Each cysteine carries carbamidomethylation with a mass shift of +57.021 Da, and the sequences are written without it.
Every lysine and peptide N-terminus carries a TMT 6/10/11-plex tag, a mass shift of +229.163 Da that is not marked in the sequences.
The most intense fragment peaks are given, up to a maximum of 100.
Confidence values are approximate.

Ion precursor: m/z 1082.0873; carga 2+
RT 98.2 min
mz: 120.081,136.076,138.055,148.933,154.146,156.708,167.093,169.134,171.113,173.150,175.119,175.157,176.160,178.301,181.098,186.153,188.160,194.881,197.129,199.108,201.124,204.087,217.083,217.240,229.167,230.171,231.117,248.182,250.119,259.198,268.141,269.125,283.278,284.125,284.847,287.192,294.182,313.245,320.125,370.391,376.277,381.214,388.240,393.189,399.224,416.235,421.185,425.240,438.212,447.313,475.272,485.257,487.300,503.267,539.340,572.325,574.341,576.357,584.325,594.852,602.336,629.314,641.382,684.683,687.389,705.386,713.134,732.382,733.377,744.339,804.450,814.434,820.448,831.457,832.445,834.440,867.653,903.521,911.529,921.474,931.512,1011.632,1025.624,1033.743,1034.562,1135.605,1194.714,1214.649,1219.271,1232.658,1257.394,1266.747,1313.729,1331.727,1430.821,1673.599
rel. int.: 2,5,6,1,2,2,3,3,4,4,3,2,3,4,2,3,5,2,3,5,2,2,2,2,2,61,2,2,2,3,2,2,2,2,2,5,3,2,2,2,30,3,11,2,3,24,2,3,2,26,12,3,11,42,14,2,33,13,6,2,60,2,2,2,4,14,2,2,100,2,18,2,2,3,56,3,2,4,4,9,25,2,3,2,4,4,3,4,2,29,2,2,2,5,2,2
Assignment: GESVMVVPTLSEEEAK
Posterior probability: 0.99
Modified residues: only the fixed ones
Molecular formula: C88[13C]8H161N19[15N]2O32S
Intensity explained: 80%
Bonds covered: 14 of 15
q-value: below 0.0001
Protein: Peroxiredoxin-6 (Prdx6, O08709)
Stretches of unproven order: none
Ion assignments:
376.277,y1
447.313,y2
576.357,y3
834.440,y5
921.474,y6
1034.562,y7
1135.605,y8
1232.658,y9
1331.727,y10
287.192,b1
416.235,b2
503.267,b3
602.336,b4
733.377,b5
832.445,b6
931.512,b7
687.389,y4-H2O
1214.649,y9-H2O
1313.729,y10-H2O
485.257,b3-H2O
584.325,b4-H2O
814.434,b6-H2O
259.198,a1
388.240,a2
475.272,a3
574.341,a4
705.386,a5
804.450,a6
903.521,a7
169.134,internal VP-CO
171.113,internal PT-CO
181.098,internal PT-H2O
197.129,internal VP
199.108,internal PT
201.124,internal LS
217.083,internal ES
231.117,internal VM
399.224,internal PTLS
230.171,whole tag

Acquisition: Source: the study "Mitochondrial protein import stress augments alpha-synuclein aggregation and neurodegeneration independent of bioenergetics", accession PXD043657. The sample was sourced from Mus musculus. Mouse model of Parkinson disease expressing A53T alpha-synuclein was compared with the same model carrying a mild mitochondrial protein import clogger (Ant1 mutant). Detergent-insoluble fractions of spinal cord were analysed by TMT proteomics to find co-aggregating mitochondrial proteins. Recorded for this sample: material: spinal cord, Triton X-100 insoluble fraction; extract: 0.5% Triton X-100 insoluble fraction. Peptides were generated by digestion with trypsin. The spectra were recorded on Orbitrap Fusion Lumos.